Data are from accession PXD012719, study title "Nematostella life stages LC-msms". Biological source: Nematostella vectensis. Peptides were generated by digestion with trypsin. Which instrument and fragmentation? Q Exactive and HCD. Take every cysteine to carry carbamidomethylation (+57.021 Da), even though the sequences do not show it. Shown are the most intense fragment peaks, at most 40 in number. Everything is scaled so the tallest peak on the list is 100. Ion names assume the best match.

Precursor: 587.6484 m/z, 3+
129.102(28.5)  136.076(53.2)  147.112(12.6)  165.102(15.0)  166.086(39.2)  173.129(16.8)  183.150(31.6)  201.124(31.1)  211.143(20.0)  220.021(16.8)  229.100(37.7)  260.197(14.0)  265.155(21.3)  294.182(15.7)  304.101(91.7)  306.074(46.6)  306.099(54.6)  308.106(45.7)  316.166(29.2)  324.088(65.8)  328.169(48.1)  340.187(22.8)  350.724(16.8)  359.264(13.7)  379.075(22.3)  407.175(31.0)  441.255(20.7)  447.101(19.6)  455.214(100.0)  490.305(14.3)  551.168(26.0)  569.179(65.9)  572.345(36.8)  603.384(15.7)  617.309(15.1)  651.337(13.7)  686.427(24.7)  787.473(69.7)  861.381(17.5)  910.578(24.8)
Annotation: {"int. PIED": 455.214, "y7+": 787.473, "int. VPM": 328.169, "b2+": 308.106, "b3+": 407.175, "y1-H2O+": 129.102, "y6+": 686.427, "int. PIE": 340.187, "int. PMVL": 441.255, "b7+": 861.381, "y5++": 294.182, "b5+": 617.309, "y4+": 490.305, "y2+": 260.197, "y3+": 359.264, "y1+": 147.112}
Peptide call: FCVPIEDITVPMVLK
Probability: 99%
Modified residues: only the fixed ones | Elemental formula: C81H133N17O22S2 | Monoisotopic mass: 1759.9253 Da | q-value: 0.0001 | Protein match: C2 domain-containing protein (NEMVEDRAFT_v1g91324, A7RS41) | Residues: 54-68 | Protein's organism: Nematostella vectensis | Residues whose order the peaks leave open: F1-C2, P4-I5, E6-D7